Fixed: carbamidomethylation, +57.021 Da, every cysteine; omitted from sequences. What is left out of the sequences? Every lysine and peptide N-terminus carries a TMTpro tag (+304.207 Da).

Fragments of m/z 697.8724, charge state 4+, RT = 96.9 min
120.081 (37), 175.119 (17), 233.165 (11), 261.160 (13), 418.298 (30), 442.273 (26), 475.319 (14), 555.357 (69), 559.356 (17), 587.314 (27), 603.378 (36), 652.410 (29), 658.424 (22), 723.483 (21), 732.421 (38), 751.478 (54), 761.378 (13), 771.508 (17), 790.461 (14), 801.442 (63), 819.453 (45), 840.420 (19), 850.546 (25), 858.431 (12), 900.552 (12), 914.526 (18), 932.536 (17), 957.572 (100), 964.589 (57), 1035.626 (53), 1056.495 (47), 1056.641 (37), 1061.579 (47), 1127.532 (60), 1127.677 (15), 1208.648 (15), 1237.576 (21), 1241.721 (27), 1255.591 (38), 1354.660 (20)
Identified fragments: nothing assigned
Top candidate: no reliable match

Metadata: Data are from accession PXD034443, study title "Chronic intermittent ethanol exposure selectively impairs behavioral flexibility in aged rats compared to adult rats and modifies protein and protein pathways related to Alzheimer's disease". Organism(s): Rattus norvegicus. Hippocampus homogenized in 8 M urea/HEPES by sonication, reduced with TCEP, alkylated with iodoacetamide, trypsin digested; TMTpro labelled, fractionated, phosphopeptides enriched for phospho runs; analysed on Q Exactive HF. Recorded for this sample: material: hippocampus; time: young adult (8 weeks old at start); tmt mix: ethanol gavage and water gavage rats; fraction: 24. Enzyme used for proteolysis: trypsin. The instrument was Q Exactive HF.